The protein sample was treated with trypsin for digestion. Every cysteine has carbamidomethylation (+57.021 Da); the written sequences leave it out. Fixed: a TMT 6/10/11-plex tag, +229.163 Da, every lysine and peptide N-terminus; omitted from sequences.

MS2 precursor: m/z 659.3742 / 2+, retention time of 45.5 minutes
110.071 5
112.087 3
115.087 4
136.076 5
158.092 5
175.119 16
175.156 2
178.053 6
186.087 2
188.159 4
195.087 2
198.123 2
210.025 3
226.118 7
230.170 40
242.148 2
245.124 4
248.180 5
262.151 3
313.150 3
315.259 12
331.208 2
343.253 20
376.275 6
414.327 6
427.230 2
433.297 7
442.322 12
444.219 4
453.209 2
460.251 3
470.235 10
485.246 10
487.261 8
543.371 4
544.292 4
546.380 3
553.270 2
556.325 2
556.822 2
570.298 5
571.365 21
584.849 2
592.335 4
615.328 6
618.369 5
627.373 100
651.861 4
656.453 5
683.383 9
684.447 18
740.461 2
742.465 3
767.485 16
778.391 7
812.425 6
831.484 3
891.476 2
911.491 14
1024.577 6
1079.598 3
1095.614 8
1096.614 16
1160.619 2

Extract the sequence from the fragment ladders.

Since the precursor at m/z 659.3742 has charge 2+, its neutral mass is 1316.734 Da.

y series read C-terminus first; origin at water plus a proton (19.018):
y1 175.119: +156.101 = R
y2 262.151: +87.032 = S
y4 487.261: +225.110 = a gap that could be P + Q
End of the y ladder to MH+: 830.48 = a gap of unknown composition

b ions, from the N-terminus, starting at a proton (1.007):
b1 343.253: +342.246 = L/I with the terminal +229.16
b2 442.322: +99.069 = V
b3 571.365: +129.043 = E
b4 684.447: +113.082 = L/I
b5 831.484: +147.037 = M(+15.99)

These singly charged ions give only part of the sequence: LVELM(+15.99)[225.110 Da]SR. Leu and Ile weigh the same, so both are written L.

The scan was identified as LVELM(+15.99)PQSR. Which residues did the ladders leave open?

The gap of 225.110 is PQ, calculated 225.111.
Whole peptide: calculated 1316.733 Da, measured 1316.734.

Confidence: almost certain
Peak assignments: {"112.087": "immonium R-NH3", "158.092": "y1-NH3", "175.119": "y1", "230.170": "cleaved tag", "245.124": "y2-NH3", "262.151": "y2", "313.150": "int. PQS", "315.259": "a1", "343.253": "b1", "414.327": "a2", "442.322": "b2", "470.235": "y4-NH3", "487.261": "y4", "543.371": "a3", "570.298": "y5-CH4SO", "571.365": "b3", "627.373": "precursor-CH4SO^2", "656.453": "a4", "683.383": "y6-CH4SO", "684.447": "b4", "767.485": "b5-CH4SO", "812.425": "y7-CH4SO", "831.484": "b5", "911.491": "y8-CH4SO"}